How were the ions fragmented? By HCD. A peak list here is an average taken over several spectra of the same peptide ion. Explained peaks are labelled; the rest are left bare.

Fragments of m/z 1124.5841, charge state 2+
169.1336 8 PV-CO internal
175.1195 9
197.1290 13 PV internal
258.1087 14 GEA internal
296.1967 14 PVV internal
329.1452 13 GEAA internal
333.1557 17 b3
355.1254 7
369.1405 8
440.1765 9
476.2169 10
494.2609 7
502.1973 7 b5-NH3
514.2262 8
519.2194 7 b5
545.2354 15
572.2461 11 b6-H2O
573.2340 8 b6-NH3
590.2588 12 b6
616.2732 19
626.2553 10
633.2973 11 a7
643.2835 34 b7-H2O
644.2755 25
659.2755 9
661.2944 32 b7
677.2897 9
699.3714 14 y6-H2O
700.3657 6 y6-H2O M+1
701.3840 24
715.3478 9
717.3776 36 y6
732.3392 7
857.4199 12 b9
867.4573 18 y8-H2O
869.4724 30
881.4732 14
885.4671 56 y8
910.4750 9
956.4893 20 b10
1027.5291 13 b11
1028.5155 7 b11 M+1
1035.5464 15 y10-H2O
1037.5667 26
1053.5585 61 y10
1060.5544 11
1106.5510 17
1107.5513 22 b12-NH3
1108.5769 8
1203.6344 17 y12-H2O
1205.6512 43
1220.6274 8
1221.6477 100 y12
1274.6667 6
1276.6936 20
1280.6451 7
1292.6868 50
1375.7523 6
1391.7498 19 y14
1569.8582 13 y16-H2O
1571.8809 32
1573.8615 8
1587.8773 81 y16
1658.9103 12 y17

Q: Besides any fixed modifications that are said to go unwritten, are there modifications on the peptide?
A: Yes, the peptide is modified: oxidation on P18.

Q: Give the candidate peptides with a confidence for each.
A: FGQGEAAPVVAPAPAPAP(ox)EVQTK 90%; else FGQGEAAPVVAPAPAP(ox)APEVQTK 5%
The fragments leave the site open.

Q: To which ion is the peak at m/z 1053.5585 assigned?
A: The peak at m/z 1053.5585 is the ion y10, which here means the last 10 residues (PAPAPEVQTK), charge 1+.